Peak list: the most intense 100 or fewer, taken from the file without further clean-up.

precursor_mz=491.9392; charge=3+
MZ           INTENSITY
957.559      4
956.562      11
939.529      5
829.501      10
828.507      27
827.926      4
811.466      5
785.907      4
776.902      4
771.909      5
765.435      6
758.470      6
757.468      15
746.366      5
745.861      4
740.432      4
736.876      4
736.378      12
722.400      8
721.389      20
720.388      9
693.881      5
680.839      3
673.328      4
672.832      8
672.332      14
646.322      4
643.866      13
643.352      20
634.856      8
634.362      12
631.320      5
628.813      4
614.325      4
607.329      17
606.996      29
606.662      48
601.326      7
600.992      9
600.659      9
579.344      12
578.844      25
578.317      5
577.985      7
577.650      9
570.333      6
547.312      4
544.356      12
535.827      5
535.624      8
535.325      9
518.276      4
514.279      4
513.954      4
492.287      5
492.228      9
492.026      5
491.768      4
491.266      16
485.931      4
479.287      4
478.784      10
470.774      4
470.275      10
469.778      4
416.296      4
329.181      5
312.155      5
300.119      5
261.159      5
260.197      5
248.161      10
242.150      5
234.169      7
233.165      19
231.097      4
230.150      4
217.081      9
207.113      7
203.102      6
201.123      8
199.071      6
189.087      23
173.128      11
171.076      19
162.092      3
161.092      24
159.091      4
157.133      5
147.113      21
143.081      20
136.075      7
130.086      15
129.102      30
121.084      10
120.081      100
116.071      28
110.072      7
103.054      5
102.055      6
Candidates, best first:
- STESLQANVQRLK: 99%
Molecular formula: C61H108N20O22
Calculated mass: 1472.7947 Da
Precursor mass error: +0.7 ppm
Matched intensity: 34%
Bonds covered: 11 of 12
Protein match: Large ribosomal subunit protein eL13 (Rpl13, P47963)
Taxon: Mus musculus
Fragment assignments: y1 (147.11) | y2 (260.20) | y3 (416.30) | y4 (544.36) | y6 (757.47) | y7 (828.51) | y8 (956.56) | y8(2+) (478.78) | y9(2+) (535.33) | y10(2+) (578.84) | y12(2+) (693.88) | b2 (189.09) | y1-H2O (129.10) | y1-NH3 (130.09) | y6-NH3 (740.43) | y7-NH3 (811.47) | y8-NH3 (939.53) | y8-NH3(2+) (470.28) | y10-NH3(2+) (570.33) | y11-H2O(2+) (634.36) | b2-H2O (171.08) | b3-H2O (300.12) | a2 (161.09) | prec-H2O(3+) (485.93) | SLQ internal (329.18) | Imm-E (102.06) | y8-NH3(2+) 13C (470.77) | y8(2+) 13C (479.29) | y9(2+) 13C (535.83) | y10(2+) 13C (579.34) | y6 13C (758.47) | y8 13C (957.56)

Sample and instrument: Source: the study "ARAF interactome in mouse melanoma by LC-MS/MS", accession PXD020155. The biological material was derived from Mus musculus. Sample conditions: strain: NRAS-mutated mouse melanoma cells; material: cultured melanoma cells; medium: HAM F-12 with 10% fetal bovine serum; extract: anti-ARAF immunoprecipitation, on-bead tryptic digest. Proteins were proteolysed with trypsin. How were the spectra acquired? On Q Exactive HF-X, using HCD.